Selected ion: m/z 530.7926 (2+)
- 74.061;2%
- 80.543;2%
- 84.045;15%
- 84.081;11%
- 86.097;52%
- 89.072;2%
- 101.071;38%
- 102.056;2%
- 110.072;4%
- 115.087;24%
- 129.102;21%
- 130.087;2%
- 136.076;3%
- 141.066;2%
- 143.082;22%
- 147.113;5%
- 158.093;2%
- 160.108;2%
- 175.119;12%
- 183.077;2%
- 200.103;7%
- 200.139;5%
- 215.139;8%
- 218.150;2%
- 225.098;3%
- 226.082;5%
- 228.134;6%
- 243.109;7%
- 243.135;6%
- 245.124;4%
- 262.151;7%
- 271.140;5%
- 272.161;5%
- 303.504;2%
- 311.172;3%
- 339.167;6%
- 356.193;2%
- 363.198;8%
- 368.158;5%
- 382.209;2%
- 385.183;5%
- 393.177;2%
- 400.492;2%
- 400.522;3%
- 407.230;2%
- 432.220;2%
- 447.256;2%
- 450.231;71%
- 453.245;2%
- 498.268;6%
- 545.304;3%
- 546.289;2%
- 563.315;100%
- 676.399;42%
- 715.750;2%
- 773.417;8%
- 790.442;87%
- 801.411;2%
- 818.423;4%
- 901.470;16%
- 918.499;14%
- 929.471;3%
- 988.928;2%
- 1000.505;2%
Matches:
#1 AAQNLLSTSR: 99%
Calculated mass: 1059.5673 Da; Share of listed intensity explained: 82%; Bond coverage: 8 of 9; Precursor neutral mass: 1059.571 Da; Residues whose order the peaks leave open: none
Fragment assignments: immonium T 74.061, immonium Q-NH3 84.045, immonium L/I 86.097, immonium Q 101.071, a2 115.087, b2 143.082, y1-NH3 158.093, y1 175.119, AQ internal 200.103, NL-CO internal 200.139, NL internal 228.134, QN internal 243.109, y2-NH3 245.124, y2 262.151, b3 271.140, QNL internal 356.193, y3 363.198, b4-NH3 368.158, b4 385.183, y4-H2O 432.220, y4 450.231, b5 498.268, y5-H2O 545.304, y5-NH3 546.289, y5 563.315, y6 676.399, y7-NH3 773.417, y7 790.442, y8-NH3 901.470, y8 918.499

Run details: The material is from Schistosoma mansoni. The sample: material: esophageal fragment; time: adult, 45 days after mouse infection. Proteins were proteolysed with trypsin.